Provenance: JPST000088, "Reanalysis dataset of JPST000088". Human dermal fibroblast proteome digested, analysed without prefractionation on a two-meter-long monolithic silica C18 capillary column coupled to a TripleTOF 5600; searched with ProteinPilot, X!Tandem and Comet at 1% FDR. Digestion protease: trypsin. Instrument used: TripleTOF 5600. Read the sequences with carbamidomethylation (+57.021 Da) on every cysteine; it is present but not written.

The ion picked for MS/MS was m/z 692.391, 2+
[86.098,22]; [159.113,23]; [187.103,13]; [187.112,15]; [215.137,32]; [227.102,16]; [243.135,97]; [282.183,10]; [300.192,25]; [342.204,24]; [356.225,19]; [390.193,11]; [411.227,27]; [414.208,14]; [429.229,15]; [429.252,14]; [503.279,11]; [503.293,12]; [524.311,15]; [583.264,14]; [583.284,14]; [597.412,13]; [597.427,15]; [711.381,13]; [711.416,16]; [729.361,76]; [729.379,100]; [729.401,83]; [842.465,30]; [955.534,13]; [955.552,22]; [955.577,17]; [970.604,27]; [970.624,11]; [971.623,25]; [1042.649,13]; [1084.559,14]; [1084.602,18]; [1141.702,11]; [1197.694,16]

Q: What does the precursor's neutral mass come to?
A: The calculation (m/z − 1.00728) × 2 returns 1382.767 Da.

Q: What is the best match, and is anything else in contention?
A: SVLELIPELNEK (prob. 99%)

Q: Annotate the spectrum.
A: 86.098 (L/I immonium); 159.113 (a2); 282.183 (b3-H2O); 300.192 (b3); 342.204 (VLE internal); 390.193 (y3); 411.227 (b4-H2O); 429.229 (b4); 503.279 (y4); 524.311 (b5-H2O); 711.381 (y6-H2O); 729.379 (y6); 842.465 (y7); 955.552 (y8); 1084.602 (y9); 1197.694 (y10)

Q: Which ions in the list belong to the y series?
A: y3, y4, y6, y7, y8, y9 and y10.